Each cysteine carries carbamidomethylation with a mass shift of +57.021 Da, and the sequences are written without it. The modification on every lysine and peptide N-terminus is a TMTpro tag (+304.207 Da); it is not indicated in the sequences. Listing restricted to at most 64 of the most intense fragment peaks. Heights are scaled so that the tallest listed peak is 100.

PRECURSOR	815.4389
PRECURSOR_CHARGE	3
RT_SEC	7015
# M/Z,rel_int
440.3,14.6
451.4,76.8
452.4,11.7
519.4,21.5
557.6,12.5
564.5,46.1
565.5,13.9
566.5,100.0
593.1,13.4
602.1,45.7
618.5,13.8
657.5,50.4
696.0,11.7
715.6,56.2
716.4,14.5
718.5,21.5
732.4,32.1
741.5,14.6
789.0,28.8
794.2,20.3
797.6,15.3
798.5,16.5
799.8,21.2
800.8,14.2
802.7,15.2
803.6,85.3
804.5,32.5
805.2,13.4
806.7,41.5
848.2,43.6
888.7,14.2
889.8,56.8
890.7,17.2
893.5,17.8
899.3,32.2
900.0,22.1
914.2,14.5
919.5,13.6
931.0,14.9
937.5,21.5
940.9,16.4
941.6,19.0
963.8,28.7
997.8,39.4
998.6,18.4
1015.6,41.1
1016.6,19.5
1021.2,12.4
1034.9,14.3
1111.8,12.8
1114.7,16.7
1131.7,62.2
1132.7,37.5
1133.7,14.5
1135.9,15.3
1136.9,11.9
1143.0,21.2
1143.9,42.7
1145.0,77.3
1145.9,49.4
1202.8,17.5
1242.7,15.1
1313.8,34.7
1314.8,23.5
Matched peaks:
451.4: y1 +K
564.5: y2 +L
919.5: y4 +W(diox)H
1131.7: y6 +PD
566.5: y6++
1202.8: y7 +A
602.1: y7++
715.6: y9++ +VQ
914.2: y13++
963.8: y14++ +V
1021.2: y15++ +D
519.4: b2 +VD
618.5: b3 +V
732.4: b4 +N
803.6: b5 +A
1015.6: b7 +PD
1114.7: b8 +V
1242.7: b9 +Q
1313.8: b10 +A
657.5: b10++
940.9: b14++
997.8: b15++ +L
452.4: y1 13C
565.5: y2 13C
804.5: b5 13C
1132.7: y6 13C
1314.8: b10 13C
Assignment: VDVNAPDVQAPDW(diox)HLK
Certainty: high
Other contenders: none in contention
Modifications: dioxidation on W13 | Elemental formula: C97[13C]14H172N24[15N]4O33 | Calculated mass: 2443.2993 Da | Mass error: -1.8 ppm | Share of listed intensity explained: 53% | Bond coverage: 12 of 15 | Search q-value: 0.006 | Species: Homo sapiens | Order not shown by the fragments: P6-D7, P11-D12, W13-H14

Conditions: The specimen is from Homo sapiens. Sample conditions: strain: HEK293A; material: cells; extract: streptavidin pulldown of biotinylated proteins; multiplexed conditions: Galphaq(Q209L)-TurboID, Galphaq(wild type)-TurboID, TurboID-CaaX control. The digest was prepared with trypsin. The measurements used Orbitrap Fusion as the mass spectrometer and CID for fragmentation. The fragment scans are low resolution (about ±0.5 m/z).